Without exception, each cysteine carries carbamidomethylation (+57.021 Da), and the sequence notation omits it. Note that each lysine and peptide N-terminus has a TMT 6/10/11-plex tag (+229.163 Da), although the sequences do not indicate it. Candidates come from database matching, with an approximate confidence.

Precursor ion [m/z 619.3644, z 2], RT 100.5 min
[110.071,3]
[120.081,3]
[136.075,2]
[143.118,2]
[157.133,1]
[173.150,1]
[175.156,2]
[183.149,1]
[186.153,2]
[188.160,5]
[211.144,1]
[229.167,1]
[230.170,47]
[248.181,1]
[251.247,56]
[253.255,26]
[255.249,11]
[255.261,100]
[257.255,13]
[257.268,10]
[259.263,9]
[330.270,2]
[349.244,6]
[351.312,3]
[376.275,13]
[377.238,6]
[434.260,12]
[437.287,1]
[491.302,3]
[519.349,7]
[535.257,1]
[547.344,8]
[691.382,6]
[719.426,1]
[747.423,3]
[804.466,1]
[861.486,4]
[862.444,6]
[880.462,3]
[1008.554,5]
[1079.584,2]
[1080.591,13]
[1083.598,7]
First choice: FGIAEDK, probability 0.98
PTMs: only the fixed ones; Monoisotopic mass: 1236.7120 Da; Mass error: +1.8 ppm; Protein's organism: Mytilus galloprovincialis
Assignments:
230.170,whole tag
376.275,y1
434.260,b2
547.344,b3
519.349,a3
349.244,a1
862.444,b6
691.382,y4
377.238,b1
861.486,y6
491.302,y2
747.423,b5
120.081,imm(F)
719.426,a5
804.466,y5

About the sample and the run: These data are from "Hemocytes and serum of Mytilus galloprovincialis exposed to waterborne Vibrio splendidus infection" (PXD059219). The sample derives from Mytilus galloprovincialis. Sample details: run type: fraction series; material: hemocytes; tmt mix: 5 control and 5 Vibrio splendidus infected pools; fraction: high pH fraction 5. Proteolysis was carried out with trypsin. Instrument used: LTQ Orbitrap Elite.